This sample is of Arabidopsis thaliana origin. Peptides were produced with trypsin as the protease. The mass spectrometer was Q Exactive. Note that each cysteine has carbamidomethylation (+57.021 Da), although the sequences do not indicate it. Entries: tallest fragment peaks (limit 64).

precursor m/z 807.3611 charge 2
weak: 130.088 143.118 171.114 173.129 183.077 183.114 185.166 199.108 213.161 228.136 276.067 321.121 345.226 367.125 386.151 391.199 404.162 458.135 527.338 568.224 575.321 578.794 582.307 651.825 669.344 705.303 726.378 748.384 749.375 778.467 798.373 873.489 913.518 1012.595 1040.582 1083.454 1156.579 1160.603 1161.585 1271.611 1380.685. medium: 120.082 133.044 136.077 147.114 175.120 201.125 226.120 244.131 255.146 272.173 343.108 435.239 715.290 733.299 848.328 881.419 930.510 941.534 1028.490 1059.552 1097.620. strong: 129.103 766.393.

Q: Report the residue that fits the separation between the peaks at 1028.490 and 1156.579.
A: A difference of 128.089 is observed; it matches lysine (K), residue mass 128.095.

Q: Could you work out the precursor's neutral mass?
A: With 1.00728 as the proton mass, (m/z − 1.00728) × 2 = 1612.708 Da.

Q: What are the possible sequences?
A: [Gln->pyro-Glu]-QACDKFDPSFYPR [99%]

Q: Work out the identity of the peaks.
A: immonium F (120.082); immonium C(cam) (133.044); immonium Y (136.077); y1 (175.120); b2 (183.077); DK internal (244.131); y2-17 (255.146); y2 (272.173); CD internal (276.067); b3 (343.108); DKF internal (391.199); CDK internal (404.162); y3 (435.239); b4 (458.135); b5-18 (568.224); y9^2+ (578.794); y4 (582.307); y5 (669.344); a6 (705.303); b6-18 (715.290); b6 (733.299); y6-18 (748.384); y6 (766.393); b7 (848.328); y7 (881.419); y8 (1028.490); y9 (1156.579); y10 (1271.611)

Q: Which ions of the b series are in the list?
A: b2, b3, b4, b6 and b7.

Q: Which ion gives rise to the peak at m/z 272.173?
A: m/z 272.173 corresponds to y2, i.e. the last 2 residues (PR), charge 1+.

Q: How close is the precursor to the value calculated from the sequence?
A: theoretical_mz=807.3563; error=+6.0 ppm.

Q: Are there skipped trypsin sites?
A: 1 missed, following K5.